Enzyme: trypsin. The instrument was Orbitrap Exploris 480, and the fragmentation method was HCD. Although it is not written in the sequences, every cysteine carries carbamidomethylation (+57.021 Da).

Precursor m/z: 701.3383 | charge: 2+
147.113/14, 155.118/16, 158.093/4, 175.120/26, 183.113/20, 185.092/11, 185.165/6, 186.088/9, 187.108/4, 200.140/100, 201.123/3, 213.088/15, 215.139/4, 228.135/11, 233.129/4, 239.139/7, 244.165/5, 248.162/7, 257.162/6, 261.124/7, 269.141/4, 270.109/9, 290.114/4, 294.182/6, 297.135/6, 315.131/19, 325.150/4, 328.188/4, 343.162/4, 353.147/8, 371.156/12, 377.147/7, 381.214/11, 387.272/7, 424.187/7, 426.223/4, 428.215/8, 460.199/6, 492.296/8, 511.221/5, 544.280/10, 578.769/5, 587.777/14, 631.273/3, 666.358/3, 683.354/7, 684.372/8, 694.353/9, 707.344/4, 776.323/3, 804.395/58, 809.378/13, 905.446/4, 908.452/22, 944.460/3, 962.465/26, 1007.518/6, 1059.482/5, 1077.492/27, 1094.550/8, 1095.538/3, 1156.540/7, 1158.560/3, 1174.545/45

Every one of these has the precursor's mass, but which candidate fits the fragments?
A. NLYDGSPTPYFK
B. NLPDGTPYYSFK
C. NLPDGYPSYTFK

Candidate B, NLPDGTPYYSFK. Per candidate, the matched b and y ions number 5 for A, 12 for B and 8 for C.

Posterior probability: 0.99
Assigned peaks: 147.113 (y1), 185.092 (internal-PD-CO), 200.140 (a2), 213.088 (internal-PD), 228.135 (b2), 233.129 (internal-PY-CO), 261.124 (internal-PY), 270.109 (internal-PDG), 294.182 (y2), 371.156 (internal-PDGT), 381.214 (y3), 424.187 (internal-PYY), 511.221 (internal-PYYS), 544.280 (y4), 578.769 (y10-H2O++), 587.777 (y10++), 631.273 (internal-PDGTPY), 707.344 (y5), 804.395 (y6), 905.446 (y7), 944.460 (y8-H2O), 962.465 (y8), 1059.482 (y9-H2O), 1077.492 (y9), 1156.540 (y10-H2O), 1174.545 (y10)